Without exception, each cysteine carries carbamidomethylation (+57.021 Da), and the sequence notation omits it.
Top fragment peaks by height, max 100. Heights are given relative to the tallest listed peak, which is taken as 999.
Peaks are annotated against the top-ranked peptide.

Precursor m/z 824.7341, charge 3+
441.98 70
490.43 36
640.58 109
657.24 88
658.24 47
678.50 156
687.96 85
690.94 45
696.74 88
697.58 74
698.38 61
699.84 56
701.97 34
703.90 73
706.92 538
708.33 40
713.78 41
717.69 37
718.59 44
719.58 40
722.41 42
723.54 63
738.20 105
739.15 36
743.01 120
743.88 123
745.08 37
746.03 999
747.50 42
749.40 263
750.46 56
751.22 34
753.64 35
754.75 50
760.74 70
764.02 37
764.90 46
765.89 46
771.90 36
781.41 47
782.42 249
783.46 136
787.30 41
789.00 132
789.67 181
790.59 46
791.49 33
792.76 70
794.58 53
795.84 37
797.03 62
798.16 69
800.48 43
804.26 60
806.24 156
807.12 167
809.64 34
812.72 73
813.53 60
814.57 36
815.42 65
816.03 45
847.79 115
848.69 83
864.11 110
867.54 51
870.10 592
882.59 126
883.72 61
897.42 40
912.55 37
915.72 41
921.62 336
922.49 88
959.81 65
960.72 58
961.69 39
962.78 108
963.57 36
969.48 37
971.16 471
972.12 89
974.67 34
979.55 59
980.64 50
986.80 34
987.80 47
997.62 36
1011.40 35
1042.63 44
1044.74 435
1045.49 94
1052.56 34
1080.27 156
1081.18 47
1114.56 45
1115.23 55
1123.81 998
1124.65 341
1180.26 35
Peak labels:
882.59 → y7
997.62 → y8 +D
749.40 → y13^2+
864.11 → y15^2+ +TQ
921.62 → y16^2+ +D
971.16 → y17^2+ +V
1044.74 → y18^2+ +F
1080.27 → y19^2+ +A
1123.81 → y20^2+ +S
847.79 → b8
883.72 → y7 isotope
Call: ILSAFVDTQVQEGSDPHCIEVK (confident, 99%)
PTMs: only the fixed ones; Formula: C107H170N28O37S; Calculated mass: 2471.2002 Da; Explained intensity: 28%; Cleavages seen: 10 of 21; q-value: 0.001; Order not shown by the fragments: V10-S14, P16-K22

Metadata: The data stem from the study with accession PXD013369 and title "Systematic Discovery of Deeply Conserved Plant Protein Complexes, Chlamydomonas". Sample source (organism): Chlamydomonas reinhardtii. Sample details: run type: fraction series; strain: UTEX 2337 (cell wall-less); material: whole cells; extract: nuclear extract (CelLytic PN kit); method: size exclusion fractionation (BioSep-SEC-s4000), Orbitrap Fusion; fraction: 34. The digesting enzyme was trypsin. Fragments were measured at unit resolution, so match them within 0.5 m/z.